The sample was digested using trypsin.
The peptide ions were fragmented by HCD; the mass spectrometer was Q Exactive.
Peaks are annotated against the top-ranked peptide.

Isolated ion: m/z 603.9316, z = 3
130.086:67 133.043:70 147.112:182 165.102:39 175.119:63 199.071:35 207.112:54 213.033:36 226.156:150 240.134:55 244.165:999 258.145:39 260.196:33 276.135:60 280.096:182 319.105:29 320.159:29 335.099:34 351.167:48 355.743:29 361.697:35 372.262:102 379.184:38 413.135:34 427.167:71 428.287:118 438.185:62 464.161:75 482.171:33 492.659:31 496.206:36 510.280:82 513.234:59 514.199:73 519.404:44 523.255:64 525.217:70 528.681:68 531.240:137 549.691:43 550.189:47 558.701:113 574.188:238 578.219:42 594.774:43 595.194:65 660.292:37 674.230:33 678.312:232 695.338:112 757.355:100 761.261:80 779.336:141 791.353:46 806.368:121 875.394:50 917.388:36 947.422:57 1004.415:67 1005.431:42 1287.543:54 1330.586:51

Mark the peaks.
y1 +K (147.112), y2 +P (244.165), y3 +K (372.262), y4 +C[Trioxidation] (523.255), y6 +SF (757.355), y6^2 (379.184), y7 +C[Carbamidomethyl] (917.388), y8 +S (1004.415), b2 +KE (258.145), b5 +EGS (531.240), b6 +F (678.312), b7 +Q (806.368), b11 (1287.543), y1-NH3 (130.086), y2-H2O (226.156), b2-H2O (240.134), b5-H2O (513.234), b6-H2O (660.292), b8-H2O (875.394), int(FQ) (276.135), int(C[Trioxidation]K) (280.096), int(SC[Carbamidomethyl]S) (335.099), int(FC[Trioxidation]K) (427.167), int(SC[Carbamidomethyl]SF) (482.171), int(SFC[Trioxidation]K) (514.199), Imm-C(cam) (133.043)

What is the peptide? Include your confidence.
KEEGSFQSC[Carbamidomethyl]SFC[Trioxidation]KPK, 0.90

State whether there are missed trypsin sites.
1, C-terminal to K1.

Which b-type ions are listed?
b2, b5, b6, b7 and b11.

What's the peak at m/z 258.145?
At m/z 258.145 the ion is b2, which denotes the first 2 residues (KE), charge 1+.